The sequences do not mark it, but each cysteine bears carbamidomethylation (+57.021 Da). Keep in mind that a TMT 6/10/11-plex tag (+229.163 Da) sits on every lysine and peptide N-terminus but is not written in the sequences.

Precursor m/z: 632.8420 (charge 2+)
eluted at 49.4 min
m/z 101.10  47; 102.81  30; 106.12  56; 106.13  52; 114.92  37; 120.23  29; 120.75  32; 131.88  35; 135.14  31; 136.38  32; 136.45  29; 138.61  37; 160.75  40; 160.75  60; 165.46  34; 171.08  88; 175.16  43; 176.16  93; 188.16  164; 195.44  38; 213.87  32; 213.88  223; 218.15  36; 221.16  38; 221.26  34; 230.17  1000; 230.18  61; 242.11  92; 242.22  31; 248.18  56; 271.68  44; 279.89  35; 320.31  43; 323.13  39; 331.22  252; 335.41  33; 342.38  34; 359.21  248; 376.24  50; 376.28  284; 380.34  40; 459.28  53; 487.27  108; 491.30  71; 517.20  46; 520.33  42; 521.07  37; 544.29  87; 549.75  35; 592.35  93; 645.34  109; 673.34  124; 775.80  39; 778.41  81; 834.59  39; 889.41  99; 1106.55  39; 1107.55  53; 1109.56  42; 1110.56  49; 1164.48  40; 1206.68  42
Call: EQGETDK
Match confidence: high
Close rivals: none in contention
Precursor error: -1.4 ppm; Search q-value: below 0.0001; Protein: Surfeit locus protein 6 homolog (Surf6, Q9VDS6); Organism: Drosophila melanogaster; Neutral mass: 1263.669 Da; Order not shown by the fragments: none
Matched peaks: {"230.17": "whole tag", "331.22": "a1", "359.21": "b1", "376.28": "y1", "459.28": "a2", "487.27": "b2", "491.30": "y2", "544.29": "b3", "592.35": "y3", "645.34": "a4", "673.34": "b4", "778.41": "y5", "889.41": "b6"}

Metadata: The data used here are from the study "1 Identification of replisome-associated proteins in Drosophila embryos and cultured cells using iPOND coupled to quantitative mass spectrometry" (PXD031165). Sample: Drosophila melanogaster. Conditions of this sample: material: whole embryos; time: 3-5 h after egg laying (post-MZT); extract: iPOND streptavidin pull-down of EdU-labelled nascent chromatin; multiplexed conditions: EdU pulse and thymidine chase replicates. The peptides result from digestion with trypsin. Tandem mass spectra were obtained by HCD.